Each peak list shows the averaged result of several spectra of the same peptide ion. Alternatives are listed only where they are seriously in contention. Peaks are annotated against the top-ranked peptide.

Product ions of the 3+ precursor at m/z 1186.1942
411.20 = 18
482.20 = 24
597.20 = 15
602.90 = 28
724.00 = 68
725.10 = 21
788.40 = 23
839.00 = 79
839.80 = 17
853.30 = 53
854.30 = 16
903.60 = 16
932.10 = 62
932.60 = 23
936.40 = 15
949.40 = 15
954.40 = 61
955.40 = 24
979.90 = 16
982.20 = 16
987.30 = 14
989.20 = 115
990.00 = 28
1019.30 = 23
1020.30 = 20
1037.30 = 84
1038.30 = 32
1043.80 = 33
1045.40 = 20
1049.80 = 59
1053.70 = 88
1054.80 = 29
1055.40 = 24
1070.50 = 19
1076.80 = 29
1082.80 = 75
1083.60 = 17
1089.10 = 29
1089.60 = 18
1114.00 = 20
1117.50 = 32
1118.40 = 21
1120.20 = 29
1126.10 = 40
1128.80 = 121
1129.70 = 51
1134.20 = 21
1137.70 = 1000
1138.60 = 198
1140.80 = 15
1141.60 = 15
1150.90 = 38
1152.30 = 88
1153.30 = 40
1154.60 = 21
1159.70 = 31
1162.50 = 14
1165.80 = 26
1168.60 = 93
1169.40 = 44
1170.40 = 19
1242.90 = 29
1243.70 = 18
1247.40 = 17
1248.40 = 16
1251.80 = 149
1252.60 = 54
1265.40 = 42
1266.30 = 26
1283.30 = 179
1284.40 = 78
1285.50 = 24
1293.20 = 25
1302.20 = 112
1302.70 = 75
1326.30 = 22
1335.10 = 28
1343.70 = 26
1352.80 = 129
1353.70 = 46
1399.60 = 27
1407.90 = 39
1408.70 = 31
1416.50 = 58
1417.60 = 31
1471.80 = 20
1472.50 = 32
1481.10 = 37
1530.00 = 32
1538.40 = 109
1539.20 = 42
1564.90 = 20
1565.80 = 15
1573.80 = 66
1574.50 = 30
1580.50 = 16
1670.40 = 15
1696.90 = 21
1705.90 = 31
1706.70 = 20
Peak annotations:
1137.70,y21^2+
1283.30,b12
1251.80,y23^2+
1352.80,y25^2+
1128.80,y21-18^2+ or y21-17^2+
989.20,y18^2+
1302.20,y24^2+
1538.40,y28^2+
1152.30,b11-18
1053.70,y19^2+
1037.30,b10-18
1284.40,b12 isotope
1573.80,y29^2+
954.40,b9
853.30,b8
1153.30,b11-18 isotope
1117.50,y10
1705.90,b32^2+
1089.10,y20^2+
1055.40,b10
955.40,b9 isotope
482.20,b5
1118.40,y10 isotope
854.30,b8 isotope
Plausible peptides:
1) Q(pyro)AEVADQQTTDLPAENGETENQSPASEEEKEAK: very strong
Modified residues: cyclisation to pyroglutamate on Q1
Elemental formula: C144H226N40O65
Intensity explained: 52%
Bond coverage: 11 of 32
Order not fixed by the main ion series: Q1-V4, D6-Q8, D11-L12, N16-S23, P24-A32

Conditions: Species of origin: Rattus norvegicus. MS2 fragmentation method: CID. Fragment m/z values are accurate only to about 0.5.